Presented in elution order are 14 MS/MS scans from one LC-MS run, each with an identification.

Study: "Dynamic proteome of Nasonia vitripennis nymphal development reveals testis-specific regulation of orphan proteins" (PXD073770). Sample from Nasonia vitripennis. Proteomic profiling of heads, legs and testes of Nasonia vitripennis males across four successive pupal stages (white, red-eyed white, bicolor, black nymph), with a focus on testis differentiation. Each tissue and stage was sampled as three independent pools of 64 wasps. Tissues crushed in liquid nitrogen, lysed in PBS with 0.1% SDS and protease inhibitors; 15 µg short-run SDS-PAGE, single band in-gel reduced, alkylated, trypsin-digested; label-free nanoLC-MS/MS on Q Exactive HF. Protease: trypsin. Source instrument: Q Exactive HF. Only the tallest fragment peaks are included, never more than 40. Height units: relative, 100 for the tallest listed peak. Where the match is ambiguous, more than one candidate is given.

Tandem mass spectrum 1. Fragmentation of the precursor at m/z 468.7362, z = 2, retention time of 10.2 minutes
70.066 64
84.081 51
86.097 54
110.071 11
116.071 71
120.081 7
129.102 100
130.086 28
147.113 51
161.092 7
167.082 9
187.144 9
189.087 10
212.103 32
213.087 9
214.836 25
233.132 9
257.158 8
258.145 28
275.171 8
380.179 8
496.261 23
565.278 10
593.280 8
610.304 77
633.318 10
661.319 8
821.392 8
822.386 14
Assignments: 116.071 = y1 | 496.261 = b5 | 610.304 = b6 | 821.392 = b8 | 212.103 = y2-H2O | 213.087 = y2-NH3 | 593.280 = b6-NH3 | 70.066 = Imm-P
Suggested sequence: RGPNANPNP
Confidence: 90%
Precursor mass error: +0.6 ppm
Cleavages seen: 3 of 8
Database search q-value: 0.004
Observed mass: 935.458 Da

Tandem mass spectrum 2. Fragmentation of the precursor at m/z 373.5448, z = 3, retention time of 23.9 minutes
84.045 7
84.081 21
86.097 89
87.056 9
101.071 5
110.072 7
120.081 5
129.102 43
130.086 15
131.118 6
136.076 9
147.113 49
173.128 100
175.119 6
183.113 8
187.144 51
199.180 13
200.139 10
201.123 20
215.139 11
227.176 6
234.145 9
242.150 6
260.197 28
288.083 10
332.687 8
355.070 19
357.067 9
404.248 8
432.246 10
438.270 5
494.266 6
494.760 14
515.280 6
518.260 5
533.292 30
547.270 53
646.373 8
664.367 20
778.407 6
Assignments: 147.113 = y1 | 438.270 = y3 | 664.367 = y5 | 332.687 = y5 2+ | 778.407 = y6 | 242.150 = b2 | 129.102 = y1-H2O | 130.086 = y1-NH3 | 494.266 = y8-H2O 2+ | 494.760 = y8-NH3 2+ | 518.260 = int PEKY | 84.045 = Imm-E-H2O | 84.081 = Imm-K-NH3 | 86.097 = Imm-L/I | 87.056 = Imm-N | 101.071 = Imm-Q | 136.076 = Imm-Y
Suggested sequence: IQVNPEKYK
Confidence: 99%
Precursor mass error: -0.5 ppm
Cleavages seen: 5 of 8
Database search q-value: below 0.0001
Observed mass: 1117.613 Da

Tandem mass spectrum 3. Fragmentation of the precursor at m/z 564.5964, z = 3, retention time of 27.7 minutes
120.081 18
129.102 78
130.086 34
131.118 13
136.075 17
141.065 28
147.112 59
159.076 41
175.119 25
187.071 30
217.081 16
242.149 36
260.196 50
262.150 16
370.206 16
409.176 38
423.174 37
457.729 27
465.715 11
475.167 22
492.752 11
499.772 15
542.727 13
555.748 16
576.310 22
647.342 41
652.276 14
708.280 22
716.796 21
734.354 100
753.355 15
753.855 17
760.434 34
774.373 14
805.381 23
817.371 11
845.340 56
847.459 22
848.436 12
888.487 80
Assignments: 147.112 = y1 | 260.196 = y2 | 734.354 = y6 | 492.752 = y8 2+ | 753.355 = y12 2+ | 187.071 = b2 | 708.280 = b6 | 845.340 = b7 | 423.174 = b7 2+ | 652.276 = b11 2+ | 716.796 = b12 2+ | 129.102 = y1-H2O | 130.086 = y1-NH3 | 159.076 = a2 | 217.081 = int SE | 475.167 = int SEEE | 136.075 = Imm-Y | 753.855 = y12 2+ M+1
Suggested sequence: GEDKYDHISEEEIK
Confidence: 99%
Precursor mass error: -0.7 ppm
Cleavages seen: 7 of 13
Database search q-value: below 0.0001
Observed mass: 1690.767 Da
Probable second peptide in the scan: IQQLASTNVR, 2+, precursor 565.32. Ions: 175.119 = y1 | 242.149 = b2 | 370.206 = b3 | 576.310 = y5 | 647.342 = y6 | 760.434 = y7 | 888.487 = y8

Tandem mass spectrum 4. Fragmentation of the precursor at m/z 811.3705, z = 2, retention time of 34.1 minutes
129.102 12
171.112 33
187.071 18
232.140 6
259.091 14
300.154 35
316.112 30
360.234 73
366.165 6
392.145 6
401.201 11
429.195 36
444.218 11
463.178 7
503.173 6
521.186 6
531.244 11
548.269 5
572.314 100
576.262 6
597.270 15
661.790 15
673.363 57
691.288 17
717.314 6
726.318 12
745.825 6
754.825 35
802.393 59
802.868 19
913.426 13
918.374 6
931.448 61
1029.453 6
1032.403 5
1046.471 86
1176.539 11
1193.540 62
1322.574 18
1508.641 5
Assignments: 360.234 = y3 | 572.314 = y5 | 673.363 = y6 | 802.393 = y7 | 931.448 = y8 | 1046.471 = y9 | 1193.540 = y10 | 597.270 = y10 2+ | 1322.574 = y11 | 661.790 = y11 2+ | 726.318 = y12 2+ | 1508.641 = y13 | 754.825 = y13 2+ | 171.112 = b2 | 300.154 = b3 | 429.195 = b4 | 576.262 = b5 | 691.288 = b6 | 129.102 = y1-H2O | 913.426 = y8-H2O | 1029.453 = y9-NH3 | 717.314 = y12-H2O 2+ | 745.825 = y13-H2O 2+ | 1032.403 = b9-H2O | 401.201 = a4 | 548.269 = a5 | 802.868 = p-NH3 2+ | 187.071 = int GE | 259.091 = int EE | 316.112 = int GEE | 392.145 = int EFD | 463.178 = int GEEF | 521.186 = int EEFD
Suggested sequence: LGEEFDEETPDGRK
Confidence: 99%
Precursor mass error: -0.2 ppm
Cleavages seen: 10 of 13
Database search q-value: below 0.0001
Observed mass: 1620.726 Da

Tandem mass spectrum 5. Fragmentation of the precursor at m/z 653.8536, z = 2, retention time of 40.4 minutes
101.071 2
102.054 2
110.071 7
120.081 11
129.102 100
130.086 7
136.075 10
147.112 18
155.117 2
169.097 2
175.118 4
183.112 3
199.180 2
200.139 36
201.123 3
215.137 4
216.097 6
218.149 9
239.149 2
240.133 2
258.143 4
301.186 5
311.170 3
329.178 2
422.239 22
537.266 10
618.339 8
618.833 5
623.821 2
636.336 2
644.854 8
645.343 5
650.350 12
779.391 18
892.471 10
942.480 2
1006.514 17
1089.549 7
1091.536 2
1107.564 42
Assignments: 147.112 = y1 | 218.149 = y2 | 422.239 = y4 | 537.266 = y5 | 650.350 = y6 | 779.391 = y7 | 892.471 = y8 | 1006.514 = y9 | 1107.564 = y10 | 618.339 = y11 2+ | 200.139 = b2 | 301.186 = b3 | 329.178 = b6 2+ | 942.480 = b9 | 1089.549 = b10 | 129.102 = y1-H2O | 130.086 = y1-NH3 | 201.123 = y2-NH3 | 183.112 = b2-NH3 | 644.854 = p-H2O 2+ | 645.343 = p-NH3 2+ | 216.097 = int TN | 102.054 = Imm-E | 120.081 = Imm-F
Suggested sequence: AKTNLEIDGFAK
Confidence: 99%
Precursor mass error: -0.2 ppm
Cleavages seen: 11 of 11
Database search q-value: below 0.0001
Observed mass: 1305.693 Da

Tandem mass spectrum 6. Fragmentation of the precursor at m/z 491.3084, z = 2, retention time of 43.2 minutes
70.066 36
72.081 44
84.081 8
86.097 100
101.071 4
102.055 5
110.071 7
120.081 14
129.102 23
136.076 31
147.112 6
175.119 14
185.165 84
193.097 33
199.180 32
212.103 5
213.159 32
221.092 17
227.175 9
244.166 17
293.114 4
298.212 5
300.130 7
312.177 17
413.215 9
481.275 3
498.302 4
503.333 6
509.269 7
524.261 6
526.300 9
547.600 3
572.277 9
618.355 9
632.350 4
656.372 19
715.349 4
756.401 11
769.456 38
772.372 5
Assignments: 147.112 = y1 | 244.166 = y2 | 656.372 = y6 | 769.456 = y7 | 213.159 = b2 | 129.102 = y1-H2O | 185.165 = a2 | 199.180 = int IL-CO | 227.175 = int IL | 300.130 = int GNQ | 413.215 = int LGNQ | 70.066 = Imm-P | 72.081 = Imm-V | 84.081 = Imm-K-NH3 | 86.097 = Imm-L/I | 101.071 = Imm-Q
Suggested sequence: VILGNQLPK
Confidence: 99%
Precursor mass error: +0.4 ppm
Cleavages seen: 4 of 8
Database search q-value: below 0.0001
Observed mass: 980.602 Da

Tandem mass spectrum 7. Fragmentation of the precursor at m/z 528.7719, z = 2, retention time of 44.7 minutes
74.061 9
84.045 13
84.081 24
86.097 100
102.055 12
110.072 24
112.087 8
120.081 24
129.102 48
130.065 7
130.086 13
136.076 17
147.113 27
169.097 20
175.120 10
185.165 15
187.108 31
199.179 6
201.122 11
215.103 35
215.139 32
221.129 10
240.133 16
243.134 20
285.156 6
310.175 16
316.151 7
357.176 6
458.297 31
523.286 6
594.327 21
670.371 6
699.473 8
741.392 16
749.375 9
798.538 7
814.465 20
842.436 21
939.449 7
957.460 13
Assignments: 147.113 = y1 | 310.175 = y2 | 523.286 = y4 | 594.327 = y5 | 741.392 = y6 | 842.436 = y7 | 957.460 = y8 | 215.103 = b2 | 316.151 = b3 | 129.102 = y1-H2O | 130.086 = y1-NH3 | 939.449 = y8-H2O | 187.108 = a2 | 285.156 = int ANV | 74.061 = Imm-T | 84.081 = Imm-K-NH3 | 120.081 = Imm-F | 136.076 = Imm-Y
Suggested sequence: VDTFANVYK
Confidence: 99%
Precursor mass error: +0.5 ppm
Cleavages seen: 7 of 8
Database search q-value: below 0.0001
Observed mass: 1055.529 Da

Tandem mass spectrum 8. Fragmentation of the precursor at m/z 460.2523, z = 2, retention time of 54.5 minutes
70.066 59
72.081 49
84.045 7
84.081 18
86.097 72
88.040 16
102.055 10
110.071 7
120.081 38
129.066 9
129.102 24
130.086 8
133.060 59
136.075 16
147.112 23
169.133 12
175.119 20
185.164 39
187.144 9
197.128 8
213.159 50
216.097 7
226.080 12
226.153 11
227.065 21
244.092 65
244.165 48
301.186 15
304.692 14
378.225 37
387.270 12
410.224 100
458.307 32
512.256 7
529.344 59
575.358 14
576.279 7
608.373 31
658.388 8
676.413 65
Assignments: 175.119 = y1 | 387.270 = y3 | 458.307 = y4 | 529.344 = y5 | 676.413 = y6 | 244.092 = b2 | 226.080 = b2-H2O | 227.065 = b2-NH3 | 88.040 = a1 | 216.097 = a2 | 185.164 = int LV-CO | 213.159 = int LV | 72.081 = Imm-V | 84.045 = Imm-Q-NH3 | 86.097 = Imm-L/I | 120.081 = Imm-F
Suggested sequence: DQFAALVR
Confidence: 99%
Precursor mass error: -2.5 ppm
Cleavages seen: 5 of 7
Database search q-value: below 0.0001
Observed mass: 918.490 Da

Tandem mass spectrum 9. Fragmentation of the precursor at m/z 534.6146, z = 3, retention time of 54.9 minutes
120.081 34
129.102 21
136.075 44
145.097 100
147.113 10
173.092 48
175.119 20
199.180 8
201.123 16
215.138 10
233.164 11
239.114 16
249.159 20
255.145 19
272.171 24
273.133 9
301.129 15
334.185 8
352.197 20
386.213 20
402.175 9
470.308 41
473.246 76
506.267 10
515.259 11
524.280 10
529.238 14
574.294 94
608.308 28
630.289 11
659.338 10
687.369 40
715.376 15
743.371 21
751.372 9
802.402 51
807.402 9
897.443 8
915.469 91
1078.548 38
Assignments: 175.119 = y1 | 272.171 = y2 | 386.213 = y3 | 473.246 = y4 | 574.294 = y5 | 687.369 = y6 | 802.402 = y7 | 1078.548 = y9 | 608.308 = y10 2+ | 715.376 = y12 2+ | 173.092 = b2 | 524.280 = b5 | 255.145 = y2-NH3 | 506.267 = b5-H2O | 897.443 = b8-H2O | 145.097 = a2 | 215.138 = int LT | 239.114 = int TH | 273.133 = int HY-CO | 301.129 = int HY | 334.185 = int LTH-H2O | 352.197 = int LTH | 402.175 = int THY | 515.259 = int LTHY | 529.238 = int HYLD | 136.075 = Imm-Y
Suggested sequence: TALTHYLDITSNPR
Confidence: 99%
Precursor mass error: +0.7 ppm
Cleavages seen: 10 of 13
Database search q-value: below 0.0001
Observed mass: 1600.822 Da

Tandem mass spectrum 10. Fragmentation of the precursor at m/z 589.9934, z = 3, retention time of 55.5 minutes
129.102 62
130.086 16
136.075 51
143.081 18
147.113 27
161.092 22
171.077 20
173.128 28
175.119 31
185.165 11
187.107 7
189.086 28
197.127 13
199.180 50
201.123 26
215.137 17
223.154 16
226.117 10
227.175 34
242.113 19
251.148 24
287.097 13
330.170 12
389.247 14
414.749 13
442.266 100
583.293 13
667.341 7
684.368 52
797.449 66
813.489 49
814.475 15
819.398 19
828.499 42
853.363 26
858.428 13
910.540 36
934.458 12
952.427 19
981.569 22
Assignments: 147.113 = y1 | 442.266 = y4 | 684.368 = y6 | 797.449 = y7 | 910.540 = y8 | 981.569 = y9 | 189.086 = b2 | 858.428 = b9 | 129.102 = y1-H2O | 130.086 = y1-NH3 | 667.341 = y6-NH3 | 171.077 = b2-H2O | 242.113 = b3-H2O | 161.092 = a2
Suggested sequence: STAASLQQALINQPPTK
Confidence: 90%
Precursor mass error: +3.2 ppm
Cleavages seen: 7 of 16
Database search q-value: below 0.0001
Observed mass: 1766.958 Da

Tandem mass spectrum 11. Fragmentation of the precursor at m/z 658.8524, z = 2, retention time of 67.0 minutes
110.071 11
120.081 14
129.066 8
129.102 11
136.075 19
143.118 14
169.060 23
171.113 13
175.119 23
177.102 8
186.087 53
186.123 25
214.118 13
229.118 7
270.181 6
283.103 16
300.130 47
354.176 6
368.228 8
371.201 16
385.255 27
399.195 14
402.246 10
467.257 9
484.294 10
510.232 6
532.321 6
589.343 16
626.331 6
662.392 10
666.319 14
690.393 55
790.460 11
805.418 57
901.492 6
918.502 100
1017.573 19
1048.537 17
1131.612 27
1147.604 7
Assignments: 175.119 = y1 | 385.255 = y3 | 532.321 = y4 | 589.343 = y5 | 690.393 = y6 | 805.418 = y7 | 918.502 = y8 | 1017.573 = y9 | 1131.612 = y10 | 186.087 = b2 | 300.130 = b3 | 399.195 = b4 | 368.228 = y3-NH3 | 169.060 = b2-NH3 | 283.103 = b3-NH3 | 371.201 = a4 | 186.123 = int NV-CO | 214.118 = int NV | 229.118 = int LD | 120.081 = Imm-F
Suggested sequence: GQNVLDTGFPIR
Confidence: 99%
Precursor mass error: +1.4 ppm
Cleavages seen: 9 of 11
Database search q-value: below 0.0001
Observed mass: 1315.690 Da
Probable second peptide in the scan: GIVEEQFILNR, 2+, precursor 659.36. Ions: 171.113 = b2 | 270.181 = b3 | 402.246 = y3 | 790.460 = y6 | 1048.537 = y8 | 1147.604 = y9

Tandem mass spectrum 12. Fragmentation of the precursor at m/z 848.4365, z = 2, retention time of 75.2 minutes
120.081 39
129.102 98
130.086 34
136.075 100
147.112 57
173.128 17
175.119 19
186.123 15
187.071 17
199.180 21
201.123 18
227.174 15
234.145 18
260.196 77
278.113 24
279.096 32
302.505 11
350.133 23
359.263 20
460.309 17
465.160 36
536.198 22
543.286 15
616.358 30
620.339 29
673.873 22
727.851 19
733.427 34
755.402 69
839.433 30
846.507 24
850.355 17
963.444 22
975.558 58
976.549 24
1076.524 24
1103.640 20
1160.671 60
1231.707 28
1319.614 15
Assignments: 147.112 = y1 | 260.196 = y2 | 359.263 = y3 | 460.309 = y4 | 620.339 = y5 | 733.427 = y6 | 846.507 = y7 | 975.558 = y8 | 1103.640 = y9 | 1160.671 = y10 | 1231.707 = y11 | 616.358 = y11 2+ | 673.873 = y12 2+ | 755.402 = y13 2+ | 187.071 = b2 | 350.133 = b3 | 465.160 = b4 | 536.198 = b5 | 850.355 = b8 | 963.444 = b9 | 1076.524 = b10 | 129.102 = y1-H2O | 130.086 = y1-NH3 | 839.433 = p-H2O 2+ | 173.128 = int TV-CO | 186.123 = int GK | 199.180 = int LL-CO | 201.123 = int TV | 227.174 = int LL | 279.096 = int DY | 136.075 = Imm-Y
Suggested sequence: ADYDAGKELLC(+57.02)TVLK
Confidence: 99%
Precursor mass error: +2.1 ppm
Cleavages seen: 13 of 14
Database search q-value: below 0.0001
Observed mass: 1694.858 Da

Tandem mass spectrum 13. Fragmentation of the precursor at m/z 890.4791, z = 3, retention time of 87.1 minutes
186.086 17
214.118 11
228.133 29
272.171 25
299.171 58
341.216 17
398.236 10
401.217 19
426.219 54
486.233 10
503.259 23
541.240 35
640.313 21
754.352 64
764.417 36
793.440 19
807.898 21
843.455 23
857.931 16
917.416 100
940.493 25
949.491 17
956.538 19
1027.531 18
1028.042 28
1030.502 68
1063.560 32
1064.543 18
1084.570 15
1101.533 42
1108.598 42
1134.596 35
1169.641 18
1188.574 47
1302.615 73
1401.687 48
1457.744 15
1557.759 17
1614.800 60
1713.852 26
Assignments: 426.219 = y4 | 541.240 = y5 | 640.313 = y6 | 754.352 = y7 | 917.416 = y8 | 1030.502 = y9 | 1101.533 = y10 | 1188.574 = y11 | 1302.615 = y12 | 1401.687 = y13 | 1557.759 = y15 | 1614.800 = y16 | 807.898 = y16 2+ | 1713.852 = y17 | 949.491 = y19 2+ | 1027.531 = y21 2+ | 299.171 = b3 | 503.259 = b5 | 843.455 = b9 | 956.538 = b10 | 1169.641 = b13 | 940.493 = y19-H2O 2+ | 486.233 = b5-NH3 | 186.086 = int GQ | 214.118 = int VN | 228.133 = int GLG | 341.216 = int LGVA | 1028.042 = y21 2+ M+1
Suggested sequence: IGQFGLGVALVGGVVNSALYNVDGGHR
Confidence: 99%
Precursor mass error: +2.6 ppm
Cleavages seen: 19 of 26
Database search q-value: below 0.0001
Observed mass: 2668.415 Da

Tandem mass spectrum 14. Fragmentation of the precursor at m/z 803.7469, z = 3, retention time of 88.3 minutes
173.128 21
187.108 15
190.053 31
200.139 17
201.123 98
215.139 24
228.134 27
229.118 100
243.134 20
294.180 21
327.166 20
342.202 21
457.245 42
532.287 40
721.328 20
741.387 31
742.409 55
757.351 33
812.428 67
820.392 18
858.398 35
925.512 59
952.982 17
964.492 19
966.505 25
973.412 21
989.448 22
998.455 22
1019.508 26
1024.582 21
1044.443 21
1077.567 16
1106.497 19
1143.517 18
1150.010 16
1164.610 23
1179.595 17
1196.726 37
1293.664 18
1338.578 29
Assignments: 294.180 = y2 | 457.245 = y3 | 741.387 = y6 | 812.428 = y7 | 925.512 = y8 | 1024.582 = y9 | 229.118 = b2 | 342.202 = b3 | 201.123 = a2 | 327.166 = int PASA
Suggested sequence: DLLPASAVDESTDAVLANAVYFK
Confidence: 90%
Precursor mass error: +3.2 ppm
Cleavages seen: 8 of 22
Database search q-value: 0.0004
Observed mass: 2408.219 Da